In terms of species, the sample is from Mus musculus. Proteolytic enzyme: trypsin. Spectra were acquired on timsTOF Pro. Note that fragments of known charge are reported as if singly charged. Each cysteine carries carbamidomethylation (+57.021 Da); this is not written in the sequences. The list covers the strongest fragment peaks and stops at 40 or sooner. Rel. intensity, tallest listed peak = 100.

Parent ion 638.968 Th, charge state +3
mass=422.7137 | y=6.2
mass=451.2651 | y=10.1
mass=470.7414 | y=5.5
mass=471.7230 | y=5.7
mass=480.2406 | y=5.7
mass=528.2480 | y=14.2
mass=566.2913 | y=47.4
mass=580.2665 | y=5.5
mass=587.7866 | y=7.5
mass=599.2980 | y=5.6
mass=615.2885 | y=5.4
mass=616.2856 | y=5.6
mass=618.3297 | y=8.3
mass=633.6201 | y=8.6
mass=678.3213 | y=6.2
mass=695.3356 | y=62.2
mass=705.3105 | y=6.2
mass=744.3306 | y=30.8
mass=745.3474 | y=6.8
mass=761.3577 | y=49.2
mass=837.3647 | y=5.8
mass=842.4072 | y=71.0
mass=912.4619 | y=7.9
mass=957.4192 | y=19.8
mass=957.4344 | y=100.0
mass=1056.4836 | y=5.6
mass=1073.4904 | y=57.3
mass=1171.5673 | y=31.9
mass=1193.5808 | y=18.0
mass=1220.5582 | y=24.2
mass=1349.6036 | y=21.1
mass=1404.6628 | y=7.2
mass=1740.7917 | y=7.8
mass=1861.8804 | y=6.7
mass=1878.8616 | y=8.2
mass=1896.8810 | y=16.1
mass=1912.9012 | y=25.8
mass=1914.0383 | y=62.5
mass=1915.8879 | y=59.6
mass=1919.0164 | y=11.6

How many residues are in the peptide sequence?
Peptide length = 15 residues.

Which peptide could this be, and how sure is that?
VHGFSSEK[hydroxyisobutyryl]DFEDYIR (fairly high, 90%)

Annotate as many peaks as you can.
y3	451.2651
b5	528.2480
y4	566.2913
b6	615.2885
y5-NH3	678.3213
y5	695.3356
b7	744.3306
y6	842.4072
y7	957.4344
b9	1073.4904
y8	1171.5673
b10	1220.5582
b11	1349.6036
b14	1740.7917

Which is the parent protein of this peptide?
Phospholipid-transporting ATPase ABCA3 (Abca3, Q8R420), residues 107 to 121.

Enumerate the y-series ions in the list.
y3, y4, y5, y6, y7 and y8.